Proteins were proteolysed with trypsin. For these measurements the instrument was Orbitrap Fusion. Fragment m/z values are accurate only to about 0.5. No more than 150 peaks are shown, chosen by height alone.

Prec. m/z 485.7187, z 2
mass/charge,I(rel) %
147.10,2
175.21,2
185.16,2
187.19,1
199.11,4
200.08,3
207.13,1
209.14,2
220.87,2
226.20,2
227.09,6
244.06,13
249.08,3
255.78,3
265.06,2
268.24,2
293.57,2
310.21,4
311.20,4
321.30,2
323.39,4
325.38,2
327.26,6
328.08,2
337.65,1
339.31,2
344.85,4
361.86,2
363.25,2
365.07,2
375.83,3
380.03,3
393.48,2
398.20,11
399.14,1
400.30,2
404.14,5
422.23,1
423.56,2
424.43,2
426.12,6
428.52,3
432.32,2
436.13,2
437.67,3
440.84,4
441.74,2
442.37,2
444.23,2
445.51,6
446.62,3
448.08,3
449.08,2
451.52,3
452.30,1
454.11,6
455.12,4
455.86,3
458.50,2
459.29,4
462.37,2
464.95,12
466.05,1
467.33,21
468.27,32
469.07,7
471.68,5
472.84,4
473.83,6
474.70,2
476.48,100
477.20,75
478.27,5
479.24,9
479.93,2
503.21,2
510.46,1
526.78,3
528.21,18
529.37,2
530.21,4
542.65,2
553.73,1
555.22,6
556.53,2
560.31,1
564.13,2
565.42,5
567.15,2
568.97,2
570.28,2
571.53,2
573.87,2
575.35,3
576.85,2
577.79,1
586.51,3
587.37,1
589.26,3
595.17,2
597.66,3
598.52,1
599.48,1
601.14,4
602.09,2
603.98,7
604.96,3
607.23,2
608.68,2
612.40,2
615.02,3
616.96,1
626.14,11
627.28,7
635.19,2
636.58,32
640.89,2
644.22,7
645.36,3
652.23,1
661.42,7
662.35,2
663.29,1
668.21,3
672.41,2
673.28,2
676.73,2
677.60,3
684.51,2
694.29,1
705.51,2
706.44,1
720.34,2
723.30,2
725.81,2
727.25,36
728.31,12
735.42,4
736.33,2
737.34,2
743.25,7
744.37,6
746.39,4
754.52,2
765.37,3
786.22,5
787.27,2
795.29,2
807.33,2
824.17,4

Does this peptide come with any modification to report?
No, there is none to report.

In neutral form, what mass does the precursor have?
969.423 Da, from (m/z − 1.00728) × 2.

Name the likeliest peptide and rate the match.
1. DQTANMYK: 99%

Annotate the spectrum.
b2-NH3 (227.09); b2 (244.06); y2 (310.21); b4-H2O (398.20); prec-H2O 2+ (476.48); b5 (530.21); y4 (555.22); y5 (626.14); b6-NH3 (644.22); b6-NH3 isotope (645.36); y6 (727.25); y6 isotope (728.31)

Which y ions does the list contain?
y2, y4, y5 and y6.

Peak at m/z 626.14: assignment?
For m/z 626.14, the assignment is y5: the last 5 residues (ANMYK), charge 1+.

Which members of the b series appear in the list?
b2 and b5.

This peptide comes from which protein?
ERBB-3 BINDING PROTEIN 1 (KP509_06G082300, A0A8T2UPR5), residues 61 to 68.